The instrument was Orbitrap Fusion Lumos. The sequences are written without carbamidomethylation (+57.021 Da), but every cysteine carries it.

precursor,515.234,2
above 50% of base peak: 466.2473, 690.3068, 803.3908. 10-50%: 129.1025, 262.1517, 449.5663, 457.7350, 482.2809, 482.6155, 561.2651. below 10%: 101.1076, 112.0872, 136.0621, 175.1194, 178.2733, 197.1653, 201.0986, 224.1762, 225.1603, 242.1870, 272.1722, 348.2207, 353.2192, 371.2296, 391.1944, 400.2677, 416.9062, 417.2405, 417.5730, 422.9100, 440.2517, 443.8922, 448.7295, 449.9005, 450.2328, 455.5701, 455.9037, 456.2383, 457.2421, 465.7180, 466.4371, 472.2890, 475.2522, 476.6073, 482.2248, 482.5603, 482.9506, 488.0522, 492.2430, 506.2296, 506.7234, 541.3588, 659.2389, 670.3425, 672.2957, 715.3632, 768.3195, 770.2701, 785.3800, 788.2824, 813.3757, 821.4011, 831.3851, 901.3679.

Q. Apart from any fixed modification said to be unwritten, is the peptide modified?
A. Yes, the peptide carries phosphorylation on S4.

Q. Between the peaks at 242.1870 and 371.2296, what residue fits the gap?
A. Delta = 129.0426; match: glutamate (E) (residue mass 129.0426).

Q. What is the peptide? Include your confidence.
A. KLES(ph)TESR, probability 98%

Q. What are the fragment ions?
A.
- 101.1076: a1
- 112.0872: imm(R-NH3)
- 175.1194: y1
- 224.1762: b2-H2O
- 225.1603: b2-NH3
- 242.1870: b2
- 262.1517: y2
- 353.2192: b3-H2O
- 371.2296: b3
- 391.1944: y3
- 440.2517: b4-H3PO4
- 466.2473: prec-H3PO4^2+
- 492.2430: y4
- 506.2296: prec-H2O^2+
- 506.7234: prec-NH3^2+
- 561.2651: y5-H3PO4
- 659.2389: y5
- 670.3425: b6-H3PO4
- 690.3068: y6-H3PO4
- 768.3195: b6
- 770.2701: y6-H2O
- 788.2824: y6
- 803.3908: y7-H3PO4
- 901.3679: y7

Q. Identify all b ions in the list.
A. b2, b3 and b6.

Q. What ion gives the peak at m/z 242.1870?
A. m/z 242.1870 represents b2, namely the first 2 residues (KL), charge 1+.

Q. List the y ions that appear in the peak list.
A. y1, y2, y3, y4, y5, y6 and y7.